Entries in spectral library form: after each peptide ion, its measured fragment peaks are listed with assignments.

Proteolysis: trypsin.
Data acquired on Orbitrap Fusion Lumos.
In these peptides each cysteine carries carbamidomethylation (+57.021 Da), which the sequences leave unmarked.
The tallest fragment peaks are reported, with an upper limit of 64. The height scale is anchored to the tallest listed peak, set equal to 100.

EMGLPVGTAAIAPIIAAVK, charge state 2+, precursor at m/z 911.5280
```
143.118 (11.4)
147.113 (10.3) = y1+
169.133 (80.0) = internal PV-CO
183.149 (8.1) = internal LP-CO
197.128 (30.4) = internal PV
211.144 (11.6) = internal LP
217.064 (13.5)
233.095 (18.0) = a2+
243.080 (70.0) = b2-H2O+
246.181 (8.8) = y2+
254.149 (26.8) = internal PVG
256.165 (8.8) = internal AAI
261.090 (18.2) = b2+
272.106 (19.9)
282.180 (9.8) = internal IAP
300.101 (46.7) = b3-H2O+
301.151 (15.5) = internal GTAA
317.218 (11.4) = y3+
318.111 (73.7) = b3+
324.227 (17.2) = internal PII
327.202 (8.2) = internal AAIA
337.187 (19.8)
353.217 (10.7) = internal AIAP
355.197 (25.2) = internal PVGT
385.190 (21.3)
388.255 (25.3) = y4+
395.266 (25.0) = internal IAPI
403.200 (24.7) = a4+
408.224 (15.8)
413.185 (12.0) = b4-H2O+
426.232 (13.6) = internal PVGTA
431.195 (8.2) = b4+
466.302 (37.8) = internal PIIAA
469.276 (11.7)
479.260 (14.0)
485.267 (7.4)
497.271 (38.9) = internal PVGTAA
500.254 (8.1)
501.339 (20.6) = y5+
537.337 (18.9)
565.371 (12.4) = internal PIIAAV
568.308 (8.4)
582.363 (9.4)
592.346 (11.2)
610.355 (23.8)
636.408 (9.9)
650.426 (9.1)
663.382 (12.3)
681.392 (27.9)
711.476 (100.0) = y7+
782.513 (80.4) = y8+
890.455 (14.1)
891.538 (18.0)
895.595 (41.5) = y9+
966.633 (52.1) = y10+
1004.611 (17.7)
1037.671 (38.9) = y11+
1075.663 (7.9)
1138.715 (18.1) = y12+
1177.729 (7.2) = y13-H2O+
1195.740 (79.2) = y13+
1294.804 (13.6) = y14+
1373.854 (20.6) = y15-H2O+
1391.860 (88.8) = y15+
```
Estimated probability: 99%

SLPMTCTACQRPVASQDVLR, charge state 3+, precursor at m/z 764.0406
```
110.071 (2.3)
153.102 (10.8)
173.128 (15.6) = a2+
175.119 (5.5) = y1+
201.105 (14.1) = internal PM-CO
201.124 (2.7) = b2+
223.154 (2.5)
227.174 (1.9)
229.100 (8.5) = internal PM
251.150 (4.2)
260.196 (2.1)
262.085 (1.0) = internal TC
288.203 (1.7) = y2+
294.182 (1.1)
312.138 (1.0) = internal PMT-H2O
330.148 (4.3) = internal PMT
375.225 (1.3)
380.209 (1.1)
387.271 (9.3) = y3+
505.265 (3.4)
538.285 (2.8)
788.420 (1.8) = y7+
885.940 (1.2)
909.441 (2.8)
909.929 (1.7)
922.453 (1.1) = y16-H2O++
932.944 (4.7)
942.453 (1.2)
943.442 (2.3)
984.542 (9.9) = y9+
1023.482 (1.5)
1268.710 (2.1) = y11+
1275.589 (3.1)
1374.584 (1.0)
1428.736 (7.4) = y12+
1499.770 (14.5) = y13+
1582.810 (1.3) = y14-H2O+
1600.817 (21.8) = y14+
1703.731 (2.3)
1743.833 (2.4) = y15-NH3+
1760.848 (38.5) = y15+
1844.869 (3.7) = y16-NH3+
1861.895 (100.0) = y16+
1871.887 (2.4)
1974.922 (6.2) = y17-H2O+
1992.934 (55.9) = y17+
2071.980 (20.3) = y18-H2O+
2089.988 (74.7) = y18+
```
Estimated probability: 99%

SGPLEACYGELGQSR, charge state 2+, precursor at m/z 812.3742
```
101.071 (14.7) = immonium Q
102.055 (6.2) = immonium E
129.066 (20.4)
129.102 (7.2)
147.076 (6.8)
147.113 (6.2)
183.149 (17.9)
185.165 (11.3)
211.143 (8.9)
213.159 (9.9)
214.154 (9.1)
240.098 (43.2)
242.113 (26.7) = b3+
242.149 (16.3)
246.181 (6.1)
257.124 (7.9)
258.108 (14.1)
327.203 (13.6) = a4+
340.190 (10.2)
341.221 (8.0)
351.128 (11.1)
355.197 (7.4) = b4+
368.156 (71.1)
386.165 (14.5)
411.221 (7.4) = internal PLEA
436.221 (5.5)
447.231 (13.3) = y4+
453.246 (14.0)
464.213 (5.8)
466.229 (10.2) = b5-H2O+
481.239 (20.7)
484.239 (8.4) = b5+
507.258 (9.9)
560.316 (15.0) = y5+
636.306 (5.9)
740.340 (7.6) = y13++
746.378 (39.9) = y7+
755.380 (6.2)
766.390 (6.1)
821.903 (10.2)
862.414 (7.0)
864.402 (6.0)
909.441 (40.0) = y8+
915.440 (6.7)
979.441 (10.3)
1043.536 (6.0)
1069.472 (63.5) = y9+
1088.523 (5.9)
1130.567 (9.6)
1140.507 (100.0) = y10+
1194.570 (10.5)
1269.550 (59.0) = y11+
1382.631 (11.7) = y12+
1531.751 (8.0)
1595.755 (28.0)
1623.771 (13.6)
1659.809 (10.6)
1706.787 (24.8)
1724.807 (11.5)
1772.899 (25.1)
1836.892 (32.0)
1871.967 (14.3)
1935.961 (29.4)
2049.055 (8.3)
```
Estimated probability: 99%

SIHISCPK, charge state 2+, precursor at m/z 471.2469
```
110.071 (32.6) = immonium H
112.087 (2.8)
115.086 (1.7)
128.107 (1.4)
129.102 (23.0) = y1-H2O+
130.087 (2.6) = y1-NH3+
133.043 (2.0) = immonium C(cam)
147.112 (6.1) = y1+
156.113 (2.3)
157.108 (1.7)
157.134 (2.0)
158.092 (5.3)
166.061 (1.5)
173.128 (32.4) = a2+
175.119 (44.5)
185.128 (7.3)
186.124 (4.8)
201.123 (2.5) = b2+
211.155 (1.5)
223.155 (13.0) = internal IH-CO
226.155 (6.1) = y2-H2O+
244.165 (26.2) = y2+
251.150 (12.5) = internal IH
271.176 (23.3)
272.117 (3.0)
288.200 (1.9)
290.163 (1.9)
298.139 (3.7)
298.212 (3.1)
300.112 (4.8)
320.171 (14.7) = b3-H2O+
333.190 (1.8)
338.182 (20.5) = b3+
342.213 (7.2)
343.142 (3.1)
359.239 (1.5)
404.195 (8.3) = y3+
411.223 (5.9)
430.300 (1.5)
437.286 (1.5)
438.270 (1.6)
451.266 (2.6) = b4+
454.313 (3.7)
455.297 (18.0)
462.737 (1.5) = prec-NH3++
480.201 (3.6)
491.227 (35.2) = y4+
498.212 (8.7) = internal HISC
524.315 (1.8)
538.304 (1.9)
570.289 (2.1)
604.311 (38.9) = y5+
643.353 (8.7)
670.414 (17.2)
683.366 (2.3)
687.308 (3.8)
741.369 (99.3) = y6+
743.363 (2.4)
751.337 (2.0)
768.361 (9.3)
786.374 (5.6)
854.454 (2.5) = y7+
925.450 (11.4)
942.467 (100.0)
```
Estimated probability: 99%

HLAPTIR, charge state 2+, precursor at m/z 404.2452
```
110.071 (100.0) = immonium H
110.904 (2.6)
114.678 (2.4)
116.069 (2.7)
119.403 (3.4)
120.080 (10.2)
121.928 (2.8)
129.102 (14.8)
130.086 (5.8)
136.075 (23.1)
138.066 (5.4)
141.077 (3.1)
141.101 (3.8)
147.112 (11.7)
175.118 (23.3) = y1+
178.133 (10.8)
199.106 (4.6) = internal PT
223.155 (45.8) = a2+
234.145 (4.8)
239.154 (4.3)
251.150 (37.7) = b2+
304.176 (15.6) = b3-H2O+
307.146 (6.9)
323.908 (5.3)
325.904 (11.8)
411.037 (4.5)
469.276 (6.4) = y4-NH3+
470.246 (4.4)
486.304 (17.0) = y4+
547.283 (5.4)
557.340 (77.6) = y5+
670.426 (45.3) = y6+
709.336 (4.9)
```
Estimated probability: 98%

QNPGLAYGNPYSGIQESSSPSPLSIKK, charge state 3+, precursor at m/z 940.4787
```
101.071 (19.5) = a1+
129.102 (24.5) = y1-H2O+
136.075 (18.8) = immonium Y
147.113 (14.7) = y1+
155.081 (20.2) = internal PG
181.060 (29.7)
198.086 (37.2)
225.097 (31.0) = b2-H2O+
226.081 (38.7) = b2-NH3+
233.127 (17.7) = internal PY-CO
242.150 (13.3) = internal IQ
243.108 (43.1) = b2+
258.108 (11.2) = internal QE
261.125 (14.6) = internal PY
268.166 (33.8) = internal PGL
275.207 (30.2) = y2+
294.182 (21.6)
298.175 (13.5) = internal SPL
323.134 (23.3) = b3-NH3+
339.205 (24.8)
363.132 (12.3)
367.298 (11.9)
380.154 (57.1) = b4-NH3+
405.212 (31.4) = internal GLAY
410.201 (15.7)
423.224 (20.0)
465.249 (18.4)
474.273 (13.5)
475.323 (27.3) = y4+
493.240 (28.4) = b5-NH3+
502.265 (13.3) = internal PGLAY
509.271 (37.9)
534.248 (15.3)
536.306 (19.3)
564.282 (20.9) = b6-NH3+
577.333 (12.9)
647.331 (15.8)
656.304 (20.9)
673.331 (19.8)
676.413 (59.5)
685.463 (40.2) = y6+
827.490 (32.9)
869.551 (100.0) = y8+
897.418 (35.4) = b9-H2O+
915.431 (16.7) = b9+
948.921 (11.4)
953.998 (19.6)
956.576 (38.3) = y9+
1043.610 (35.0) = y10+
1044.585 (13.6)
1121.078 (14.9)
1130.641 (77.8) = y11+
1143.713 (20.3)
1144.690 (26.8)
1156.084 (12.5)
1259.678 (56.3) = y12+
1289.159 (31.2) = y25++
1370.705 (17.8) = y13-NH3+
1387.727 (25.4) = y13+
1500.833 (12.2) = y14+
1558.859 (15.9)
1644.885 (16.0) = y16+
1651.946 (91.1)
1905.000 (78.4) = y18+
```
Estimated probability: 98%